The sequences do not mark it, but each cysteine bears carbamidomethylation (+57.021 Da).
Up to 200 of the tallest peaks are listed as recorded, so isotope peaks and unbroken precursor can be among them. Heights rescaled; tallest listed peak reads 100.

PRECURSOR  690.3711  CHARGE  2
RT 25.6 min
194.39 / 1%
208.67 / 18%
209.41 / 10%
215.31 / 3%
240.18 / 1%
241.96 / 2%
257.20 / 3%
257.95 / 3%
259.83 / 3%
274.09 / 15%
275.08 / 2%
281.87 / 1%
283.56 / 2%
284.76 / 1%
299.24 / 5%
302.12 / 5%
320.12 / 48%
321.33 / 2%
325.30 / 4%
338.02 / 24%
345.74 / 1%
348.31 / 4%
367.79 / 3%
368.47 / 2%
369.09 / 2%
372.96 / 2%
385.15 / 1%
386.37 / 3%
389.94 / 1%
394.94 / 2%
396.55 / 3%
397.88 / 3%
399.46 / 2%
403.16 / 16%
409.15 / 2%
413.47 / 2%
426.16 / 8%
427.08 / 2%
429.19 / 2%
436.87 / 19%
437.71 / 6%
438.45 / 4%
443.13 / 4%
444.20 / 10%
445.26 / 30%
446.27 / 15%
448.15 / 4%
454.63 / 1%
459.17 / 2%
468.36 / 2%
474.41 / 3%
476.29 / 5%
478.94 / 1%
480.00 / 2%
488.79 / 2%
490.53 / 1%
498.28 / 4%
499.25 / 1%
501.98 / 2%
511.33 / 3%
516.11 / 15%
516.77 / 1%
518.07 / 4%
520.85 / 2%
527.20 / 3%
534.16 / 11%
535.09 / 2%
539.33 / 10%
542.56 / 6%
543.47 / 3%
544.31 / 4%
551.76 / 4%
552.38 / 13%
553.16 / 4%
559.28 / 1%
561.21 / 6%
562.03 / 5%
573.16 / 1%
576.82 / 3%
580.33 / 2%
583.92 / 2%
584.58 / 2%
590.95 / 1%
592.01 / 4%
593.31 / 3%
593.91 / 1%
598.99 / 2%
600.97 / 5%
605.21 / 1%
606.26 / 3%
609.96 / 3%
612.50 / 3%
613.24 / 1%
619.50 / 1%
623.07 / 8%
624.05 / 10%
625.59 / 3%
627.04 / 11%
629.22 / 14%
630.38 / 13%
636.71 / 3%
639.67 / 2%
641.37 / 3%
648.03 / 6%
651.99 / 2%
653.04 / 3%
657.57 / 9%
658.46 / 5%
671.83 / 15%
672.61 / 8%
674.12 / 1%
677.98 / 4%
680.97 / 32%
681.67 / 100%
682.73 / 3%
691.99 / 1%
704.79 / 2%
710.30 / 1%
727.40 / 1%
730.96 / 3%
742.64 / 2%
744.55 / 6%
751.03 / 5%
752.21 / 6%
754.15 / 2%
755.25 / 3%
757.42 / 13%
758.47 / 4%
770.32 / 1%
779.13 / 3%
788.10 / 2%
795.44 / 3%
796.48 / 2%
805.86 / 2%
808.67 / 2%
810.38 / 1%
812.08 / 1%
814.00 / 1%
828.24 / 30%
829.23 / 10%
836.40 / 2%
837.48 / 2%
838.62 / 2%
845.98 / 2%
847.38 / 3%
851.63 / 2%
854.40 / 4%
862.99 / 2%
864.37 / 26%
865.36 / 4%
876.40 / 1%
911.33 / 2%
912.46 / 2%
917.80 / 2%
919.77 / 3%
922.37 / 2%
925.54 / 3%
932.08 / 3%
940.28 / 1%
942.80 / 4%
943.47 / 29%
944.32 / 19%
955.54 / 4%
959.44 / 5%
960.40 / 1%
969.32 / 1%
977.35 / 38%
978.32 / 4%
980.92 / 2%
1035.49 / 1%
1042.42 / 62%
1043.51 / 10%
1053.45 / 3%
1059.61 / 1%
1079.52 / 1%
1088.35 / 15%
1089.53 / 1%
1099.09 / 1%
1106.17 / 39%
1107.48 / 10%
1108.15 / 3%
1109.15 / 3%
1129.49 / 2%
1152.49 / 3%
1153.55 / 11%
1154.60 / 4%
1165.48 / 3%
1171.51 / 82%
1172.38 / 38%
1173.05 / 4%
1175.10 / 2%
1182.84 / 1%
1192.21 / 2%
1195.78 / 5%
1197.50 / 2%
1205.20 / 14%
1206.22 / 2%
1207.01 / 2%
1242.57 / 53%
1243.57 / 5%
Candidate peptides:
* HAEVDAQLIEVR (prob. 99%)
Mods: none
Formula: C59H98N18O20
Theoretical neutral mass: 1378.7205 Da
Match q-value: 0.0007
From protein: ATP synthase subunit b (atpF, A0A2T5IN75)
Observed mass: 1378.728 Da
Stretches of unproven order: V11-R12
Assignments: y2 274.09, y3 403.16, y4 516.11, y5 629.22, y6 757.42, y7 828.24, y8 943.47, y9 1042.42, y10 1171.51, y11 1242.57, b3 338.02, b4 436.87, b6 623.07, b8 864.37, b9 977.35, b10 1106.17, y10-H2O 1153.55, b3-H2O 320.12, b5-H2O 534.16, b9-H2O 959.44, b10-H2O 1088.35, p-H2O^2 681.67, b4 isotope 437.71, b5-H2O isotope 535.09, y6 isotope 758.47, y7 isotope 829.23, b8 isotope 865.36, y8 isotope 944.32, b9 isotope 978.32, y9 isotope 1043.51, b10-H2O isotope 1089.53, y10 isotope 1172.38, y11 isotope 1243.57

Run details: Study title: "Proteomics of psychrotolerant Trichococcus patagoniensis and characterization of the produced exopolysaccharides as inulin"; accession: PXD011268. Sample source (organism): Trichococcus patagoniensis. Recorded for this sample: strain: DSM 18806T; material: cells; treatment: growth at 0 °C; extract: French press lysate, in-gel tryptic digest; fraction: gel slice d. Digestion protease: trypsin. MS/MS on LTQ Orbitrap, fragmentation by CID. Fragment tolerance: 0.5 m/z.